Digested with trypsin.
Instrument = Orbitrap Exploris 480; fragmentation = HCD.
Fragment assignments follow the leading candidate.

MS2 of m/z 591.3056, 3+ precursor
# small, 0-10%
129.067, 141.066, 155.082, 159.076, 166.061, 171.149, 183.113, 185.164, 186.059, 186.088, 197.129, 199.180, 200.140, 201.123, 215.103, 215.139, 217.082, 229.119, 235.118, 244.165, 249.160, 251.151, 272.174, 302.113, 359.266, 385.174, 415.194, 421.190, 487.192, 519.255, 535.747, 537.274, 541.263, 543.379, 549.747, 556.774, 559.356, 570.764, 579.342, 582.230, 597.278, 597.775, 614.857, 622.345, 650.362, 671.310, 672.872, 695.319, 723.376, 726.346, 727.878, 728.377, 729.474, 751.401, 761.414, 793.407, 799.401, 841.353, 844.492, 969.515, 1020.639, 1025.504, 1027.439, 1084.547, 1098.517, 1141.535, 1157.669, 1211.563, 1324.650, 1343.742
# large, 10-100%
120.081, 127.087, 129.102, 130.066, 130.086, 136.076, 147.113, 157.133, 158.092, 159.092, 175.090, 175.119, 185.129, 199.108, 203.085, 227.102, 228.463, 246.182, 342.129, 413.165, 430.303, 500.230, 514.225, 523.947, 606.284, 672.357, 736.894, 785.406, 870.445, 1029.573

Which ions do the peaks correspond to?
147.113  y1
246.182  y2
359.266  y3
430.303  y4
844.492  y7
1029.573  y9
1157.669  y10
579.342  y10²⁺
614.857  y11²⁺
1343.742  y12
736.894  y13²⁺
523.947  y14³⁺
203.085  b2
129.102  y1-H2O
130.086  y1-NH3
728.377  y13-NH3²⁺
175.090  a2
342.129  PED internal
413.165  PEDA internal
487.192  GQDW internal
541.263  PEDAK internal
159.092  imm(W)

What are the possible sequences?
{"AMPEDAKGQDWIALVK": "confident"}